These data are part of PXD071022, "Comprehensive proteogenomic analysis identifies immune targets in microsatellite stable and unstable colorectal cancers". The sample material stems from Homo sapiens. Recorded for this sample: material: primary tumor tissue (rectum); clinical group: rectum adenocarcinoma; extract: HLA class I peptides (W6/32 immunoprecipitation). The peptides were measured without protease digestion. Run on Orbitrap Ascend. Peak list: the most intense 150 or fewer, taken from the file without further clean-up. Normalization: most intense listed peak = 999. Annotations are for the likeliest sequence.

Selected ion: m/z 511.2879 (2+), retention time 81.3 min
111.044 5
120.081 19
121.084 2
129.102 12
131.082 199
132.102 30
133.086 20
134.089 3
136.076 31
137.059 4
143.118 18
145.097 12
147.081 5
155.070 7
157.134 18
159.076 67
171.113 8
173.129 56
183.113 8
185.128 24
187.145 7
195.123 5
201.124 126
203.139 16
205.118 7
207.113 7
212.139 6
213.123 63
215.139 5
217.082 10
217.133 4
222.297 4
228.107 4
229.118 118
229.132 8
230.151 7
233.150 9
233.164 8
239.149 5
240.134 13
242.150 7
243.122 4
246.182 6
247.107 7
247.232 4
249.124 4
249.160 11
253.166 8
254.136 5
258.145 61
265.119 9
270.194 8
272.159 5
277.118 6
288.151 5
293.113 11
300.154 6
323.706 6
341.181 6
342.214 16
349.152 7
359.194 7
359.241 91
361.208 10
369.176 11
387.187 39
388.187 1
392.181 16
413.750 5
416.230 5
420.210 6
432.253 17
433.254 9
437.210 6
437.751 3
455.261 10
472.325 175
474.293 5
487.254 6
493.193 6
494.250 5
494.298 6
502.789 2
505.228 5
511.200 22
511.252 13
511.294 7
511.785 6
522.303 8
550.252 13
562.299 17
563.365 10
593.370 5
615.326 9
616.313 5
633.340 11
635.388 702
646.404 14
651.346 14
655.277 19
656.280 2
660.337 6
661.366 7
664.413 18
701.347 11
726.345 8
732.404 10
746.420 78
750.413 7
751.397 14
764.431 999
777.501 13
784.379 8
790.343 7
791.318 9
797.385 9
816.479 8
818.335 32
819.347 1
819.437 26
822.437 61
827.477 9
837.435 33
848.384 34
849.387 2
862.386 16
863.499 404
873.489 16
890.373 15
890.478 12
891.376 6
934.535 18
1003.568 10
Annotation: {"132.102": "y1", "203.139": "y2", "359.241": "y3", "472.325": "y4", "635.388": "y5", "764.431": "y6", "863.499": "y7", "432.253": "y7(2+)", "934.535": "y8", "159.076": "b2", "258.145": "b3", "387.187": "b4", "550.252": "b5", "819.437": "b7", "890.478": "b8", "185.128": "y2-18", "342.214": "y3-17", "746.420": "y6-18", "240.134": "b3-18", "369.176": "b4-18", "131.082": "a2", "230.151": "a3", "359.194": "a4", "143.118": "int AV-28", "171.113": "int AV", "201.124": "int VE-28", "229.118": "int VE", "265.119": "int EY-28", "270.194": "int IR", "293.113": "int EY", "300.154": "int AVE", "392.181": "int VEY", "433.254": "int YIR", "562.299": "int EYIR", "136.076": "immonium Y", "388.187": "b4+i"}
Peptide call: SAVEYIRAL
Match confidence: very high, 99%
Alternative assignments: n/a
Modifications: none
Formula: C46H76N12O14
Monoisotopic mass: 1020.5604 Da
Error: +0.8 ppm
Share of listed intensity explained: 77%
Bond coverage: 8 of 8